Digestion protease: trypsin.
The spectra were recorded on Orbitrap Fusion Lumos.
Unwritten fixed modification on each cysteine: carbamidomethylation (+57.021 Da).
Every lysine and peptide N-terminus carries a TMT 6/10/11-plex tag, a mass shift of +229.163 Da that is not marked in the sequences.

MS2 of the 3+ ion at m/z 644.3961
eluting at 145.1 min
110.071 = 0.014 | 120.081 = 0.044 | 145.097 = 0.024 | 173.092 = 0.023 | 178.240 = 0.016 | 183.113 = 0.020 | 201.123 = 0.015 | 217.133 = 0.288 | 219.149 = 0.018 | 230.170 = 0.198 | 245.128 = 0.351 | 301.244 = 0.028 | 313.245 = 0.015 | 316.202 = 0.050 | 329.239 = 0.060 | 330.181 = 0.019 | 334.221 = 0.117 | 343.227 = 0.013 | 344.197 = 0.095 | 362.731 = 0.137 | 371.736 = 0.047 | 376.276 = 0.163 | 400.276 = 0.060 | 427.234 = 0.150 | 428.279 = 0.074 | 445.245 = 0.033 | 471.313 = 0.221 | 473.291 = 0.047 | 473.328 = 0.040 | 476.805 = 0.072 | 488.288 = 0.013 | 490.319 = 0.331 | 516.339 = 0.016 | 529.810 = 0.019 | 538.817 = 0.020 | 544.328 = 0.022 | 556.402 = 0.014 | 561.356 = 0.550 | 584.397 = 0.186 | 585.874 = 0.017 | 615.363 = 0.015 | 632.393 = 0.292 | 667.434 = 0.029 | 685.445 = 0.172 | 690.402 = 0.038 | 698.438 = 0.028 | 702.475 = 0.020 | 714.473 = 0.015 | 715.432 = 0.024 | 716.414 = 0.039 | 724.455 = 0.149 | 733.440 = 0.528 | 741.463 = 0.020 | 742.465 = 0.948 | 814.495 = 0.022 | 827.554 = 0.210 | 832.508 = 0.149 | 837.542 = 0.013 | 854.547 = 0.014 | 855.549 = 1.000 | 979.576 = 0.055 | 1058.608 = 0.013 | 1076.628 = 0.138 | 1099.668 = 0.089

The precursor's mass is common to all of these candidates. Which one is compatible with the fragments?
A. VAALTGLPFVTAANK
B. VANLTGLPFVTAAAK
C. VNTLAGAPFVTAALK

Choose A, VAALTGLPFVTAANK. How many b and y ions does each candidate match? 17 for A, 3 for B and 3 for C.

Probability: 0.99
Fragment assignments:
| m/z | ion |
|---|---|
| 120.081 | imm(F) |
| 145.097 | int. TA-CO |
| 173.092 | int. TA |
| 183.113 | int. VT-H2O |
| 201.123 | int. VT |
| 217.133 | int. PF-CO |
| 230.170 | cleaved tag |
| 245.128 | int. PF |
| 301.244 | a1 |
| 329.239 | b1 |
| 344.197 | int. PFV |
| 376.276 | y1 |
| 400.276 | b2 |
| 445.245 | int. PFVT |
| 471.313 | b3 |
| 473.291 | y2-NH3 |
| 490.319 | y2 |
| 529.810 | y8-H2O(2+) |
| 538.817 | y8(2+) |
| 544.328 | y3-NH3 |
| 556.402 | a4 |
| 561.356 | y3 |
| 584.397 | b4 |
| 615.363 | y4-NH3 |
| 632.393 | y4 |
| 667.434 | b5-H2O |
| 685.445 | b5 |
| 714.473 | a6 |
| 715.432 | y5-H2O |
| 716.414 | y5-NH3 |
| 724.455 | b6-H2O |
| 733.440 | y5 |
| 742.465 | b6 |
| 814.495 | y6-H2O |
| 827.554 | a7 |
| 832.508 | y6 |
| 837.542 | b7-H2O |
| 855.549 | b7 |
| 979.576 | y7 |
| 1076.628 | y8 |
| 1099.668 | b9 |